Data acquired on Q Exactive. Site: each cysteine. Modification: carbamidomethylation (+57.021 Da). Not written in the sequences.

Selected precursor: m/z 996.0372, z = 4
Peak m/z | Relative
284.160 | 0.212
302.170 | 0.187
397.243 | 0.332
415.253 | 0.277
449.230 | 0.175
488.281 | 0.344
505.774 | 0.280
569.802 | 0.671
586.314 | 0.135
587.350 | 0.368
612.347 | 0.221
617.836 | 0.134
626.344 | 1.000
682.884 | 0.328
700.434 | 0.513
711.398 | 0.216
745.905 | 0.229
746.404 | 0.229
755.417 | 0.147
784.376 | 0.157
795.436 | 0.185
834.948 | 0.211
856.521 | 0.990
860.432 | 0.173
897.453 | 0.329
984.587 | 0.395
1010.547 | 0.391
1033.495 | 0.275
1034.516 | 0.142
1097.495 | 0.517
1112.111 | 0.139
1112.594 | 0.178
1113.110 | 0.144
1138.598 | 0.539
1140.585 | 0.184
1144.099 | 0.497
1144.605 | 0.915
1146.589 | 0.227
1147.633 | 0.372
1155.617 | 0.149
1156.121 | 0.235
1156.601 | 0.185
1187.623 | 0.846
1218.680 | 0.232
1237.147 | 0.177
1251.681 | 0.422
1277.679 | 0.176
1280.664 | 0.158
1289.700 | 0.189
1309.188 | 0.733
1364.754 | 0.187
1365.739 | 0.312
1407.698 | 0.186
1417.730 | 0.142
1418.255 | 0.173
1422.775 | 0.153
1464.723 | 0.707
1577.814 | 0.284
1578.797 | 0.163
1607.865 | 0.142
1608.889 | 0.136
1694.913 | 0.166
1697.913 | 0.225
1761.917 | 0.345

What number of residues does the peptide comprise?
Residue count: 36.

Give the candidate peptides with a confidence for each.
SRWPQELLQLLGSVSPNSVKPEM(+15.99)VAAYQGVLVELAR, 99%

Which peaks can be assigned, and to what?
626.344  b10++
856.521  y8+
1144.605  y21++ M+1
1187.623  y22++
1309.188  y25++
569.802  b9++
1138.598  b9+
700.434  y6+
1144.099  y21++
1251.681  b10+
984.587  y9+
1010.547  b8+
1147.633  y10+
587.350  y5+
1761.917  y16+
488.281  y4+
897.453  b7+
682.884  b11++
1365.739  y26++
505.774  b8++
1156.121  y22-CH4SO++ M+1
1218.680  y11+
745.905  b13-H2O++
746.404  b13-NH3++
1697.913  b31++
711.398  b12++
284.160  internal VSP
1289.700  y12+
1364.754  b11+
795.436  b14-H2O++
1112.594  y21-CH4SO++ M+1
1237.147  y23++
449.230  b7++
1418.255  b26++ M+1
1694.913  b15+
1280.664  y24++
784.376  b6+
1155.617  y22-CH4SO++
1113.110  y21-CH4SO++ M+2
1607.865  b14+
1417.730  b26++
1112.111  y21-CH4SO++
1608.889  b14+ M+1
617.836  b10-NH3++

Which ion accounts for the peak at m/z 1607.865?
m/z 1607.865 is assigned as b14+, that is, the first 14 residues (SRWPQELLQLLGSV), charge 1+.

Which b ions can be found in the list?
b6, b7, b8, b9, b10, b11, b12, b14, b15, b26 and b31.

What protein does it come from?
Neurochondrin (NCDN, Q9UBB6), residues 661 to 696.